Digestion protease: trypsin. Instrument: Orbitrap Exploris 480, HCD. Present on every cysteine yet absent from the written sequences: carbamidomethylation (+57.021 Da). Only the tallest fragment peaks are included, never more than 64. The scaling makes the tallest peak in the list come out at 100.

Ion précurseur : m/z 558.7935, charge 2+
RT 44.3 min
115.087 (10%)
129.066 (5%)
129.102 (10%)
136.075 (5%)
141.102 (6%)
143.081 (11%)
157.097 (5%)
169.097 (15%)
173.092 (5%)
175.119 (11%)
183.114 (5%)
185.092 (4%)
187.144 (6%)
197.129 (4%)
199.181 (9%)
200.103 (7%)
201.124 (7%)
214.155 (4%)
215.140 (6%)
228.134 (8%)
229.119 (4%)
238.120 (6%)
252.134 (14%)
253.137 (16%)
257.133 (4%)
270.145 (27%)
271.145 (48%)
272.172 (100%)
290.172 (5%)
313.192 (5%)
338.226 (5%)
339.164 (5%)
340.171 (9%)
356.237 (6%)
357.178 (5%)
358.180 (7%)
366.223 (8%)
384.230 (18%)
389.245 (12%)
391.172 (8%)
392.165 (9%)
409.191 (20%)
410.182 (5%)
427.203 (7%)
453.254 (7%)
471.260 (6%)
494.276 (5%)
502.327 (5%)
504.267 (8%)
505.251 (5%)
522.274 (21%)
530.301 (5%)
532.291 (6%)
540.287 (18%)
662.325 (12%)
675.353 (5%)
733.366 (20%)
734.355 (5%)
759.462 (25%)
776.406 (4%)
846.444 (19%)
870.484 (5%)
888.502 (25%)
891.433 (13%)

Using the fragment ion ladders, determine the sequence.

The uncharged mass of the precursor at m/z 558.7935 (2+) is 1115.572 Da.

y fragments, read from the C-terminus, starting with one water and one proton (19.018):
y1 175.119: +156.101 = R
y2 272.172: +97.053 = P
y 662.325: +390.153 = an open gap
y 733.366: +71.041 = A
y 846.444: +113.078 = L/I
MH+ - last y ion: 270.14 = a gap (could be N + R, in either order)

b series read N-terminus first; origin at a proton (1.007):
b2 143.081: +142.074 = possibly A + A
b3 271.145: +128.064 = Q
b4 384.230: +113.085 = L/I

Together the steps give [gap 142.074]QLA[gap 390.153]PR, with each open stretch written as its mass. Any L could be I.

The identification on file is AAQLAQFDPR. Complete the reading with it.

The gap of 142.074 is AA, calculated 142.074.
The gap of 390.153 is QFD, calculated 390.154.
Peptide mass: 1115.572 Da (calculated).

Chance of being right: 99%
Interpreted peaks: {"y1": 175.119, "y2": 272.172, "y5": 662.325, "y6": 733.366, "y7": 846.444, "b2": 143.081, "b3": 271.145, "b4": 384.230, "y6-18^2+": 358.180, "a2": 115.087}